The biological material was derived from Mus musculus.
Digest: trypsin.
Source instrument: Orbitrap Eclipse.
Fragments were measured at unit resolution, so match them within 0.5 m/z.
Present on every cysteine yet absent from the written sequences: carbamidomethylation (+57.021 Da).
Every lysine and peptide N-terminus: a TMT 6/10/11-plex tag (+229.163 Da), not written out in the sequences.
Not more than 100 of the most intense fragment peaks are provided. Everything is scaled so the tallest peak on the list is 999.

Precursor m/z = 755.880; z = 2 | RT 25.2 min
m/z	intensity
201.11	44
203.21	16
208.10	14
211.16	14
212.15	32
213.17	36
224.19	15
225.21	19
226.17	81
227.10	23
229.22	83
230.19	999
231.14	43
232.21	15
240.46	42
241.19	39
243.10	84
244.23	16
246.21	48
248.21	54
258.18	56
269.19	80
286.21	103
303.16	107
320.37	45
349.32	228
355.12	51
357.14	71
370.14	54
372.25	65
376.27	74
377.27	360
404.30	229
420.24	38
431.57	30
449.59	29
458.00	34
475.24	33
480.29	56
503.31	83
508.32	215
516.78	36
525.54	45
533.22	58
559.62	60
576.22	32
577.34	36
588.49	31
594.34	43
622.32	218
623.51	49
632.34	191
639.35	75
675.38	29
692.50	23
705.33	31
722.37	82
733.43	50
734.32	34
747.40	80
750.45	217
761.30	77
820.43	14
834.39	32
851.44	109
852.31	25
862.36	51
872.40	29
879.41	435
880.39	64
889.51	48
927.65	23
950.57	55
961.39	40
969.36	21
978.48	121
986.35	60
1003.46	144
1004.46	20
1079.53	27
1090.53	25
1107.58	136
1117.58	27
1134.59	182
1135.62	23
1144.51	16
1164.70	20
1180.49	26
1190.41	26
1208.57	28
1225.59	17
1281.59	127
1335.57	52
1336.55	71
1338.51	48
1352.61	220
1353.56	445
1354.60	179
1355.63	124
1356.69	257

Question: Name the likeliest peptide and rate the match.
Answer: FMNQEVETQR (confidence 0.99)

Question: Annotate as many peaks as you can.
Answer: 303.16: y2 | 404.30: y3 | 533.22: y4 | 632.34: y5 | 761.30: y6 | 889.51: y7 | 1003.46: y8 | 1134.59: y9 | 377.27: b1 | 508.32: b2 | 622.32: b3 | 750.45: b4 | 879.41: b5 | 978.48: b6 | 1107.58: b7 | 1208.57: b8 | 286.21: y2-NH3 | 872.40: y7-NH3 | 1117.58: y9-NH3 | 733.43: b4-NH3 | 862.36: b5-NH3 | 961.39: b6-NH3 | 1090.53: b7-NH3 | 349.32: a1 | 480.29: a2 | 594.34: a3 | 722.37: a4 | 851.44: a5 | 1079.53: a7 | 623.51: b3 M+1 | 880.39: b5 M+1 | 1004.46: y8 M+1 | 1135.62: y9 M+1

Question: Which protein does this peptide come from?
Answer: Laminin subunit alpha-5 (Lama5, Q61001), residues 3189 to 3198; number of other genes with the same peptide: 2.

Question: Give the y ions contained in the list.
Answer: y2, y3, y4, y5, y6, y7, y8 and y9.

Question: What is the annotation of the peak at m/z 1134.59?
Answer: The peak at m/z 1134.59 is y9: the last 9 residues (MNQEVETQR), charge 1+.

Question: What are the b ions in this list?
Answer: b1, b2, b3, b4, b5, b6, b7 and b8.